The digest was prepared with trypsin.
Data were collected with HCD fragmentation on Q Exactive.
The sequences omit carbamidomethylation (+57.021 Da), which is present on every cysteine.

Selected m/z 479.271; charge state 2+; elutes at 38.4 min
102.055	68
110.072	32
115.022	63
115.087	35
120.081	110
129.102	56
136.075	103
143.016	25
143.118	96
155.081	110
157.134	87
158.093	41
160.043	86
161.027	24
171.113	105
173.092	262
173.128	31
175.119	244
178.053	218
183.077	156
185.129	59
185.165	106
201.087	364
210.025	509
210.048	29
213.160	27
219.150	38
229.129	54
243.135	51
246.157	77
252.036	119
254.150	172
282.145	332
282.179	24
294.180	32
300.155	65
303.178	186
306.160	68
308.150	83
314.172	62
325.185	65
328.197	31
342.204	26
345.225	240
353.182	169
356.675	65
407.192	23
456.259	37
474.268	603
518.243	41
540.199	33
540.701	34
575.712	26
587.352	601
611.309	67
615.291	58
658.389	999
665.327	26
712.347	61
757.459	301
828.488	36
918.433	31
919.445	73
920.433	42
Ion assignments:
y1 +R 175.12
y2 +A 246.16
y3 +V 345.23
y4 +E 474.27
y5 +L 587.35
y5++ 294.18
y6 +A 658.39
y7 +V 757.46
y8 +A 828.49
b2 +EA 201.09
b3 +V 300.16
y1-NH3 158.09
y2-NH3 229.13
y3-NH3 328.20
y4-H2O 456.26
b2-H2O 183.08
b3-H2O 282.15
b4-H2O 353.18
a1 102.06
a2 173.09
internal AV-CO 143.12
internal AL-CO 157.13
internal AV 171.11
internal AL 185.13
internal LE 243.14
internal ALE 314.17
internal LEV 342.20
Top candidate: EAVALEVAR, 0.99
PTMs: none
Neutral mass: 956.527 Da
Order not fixed by the main ion series: none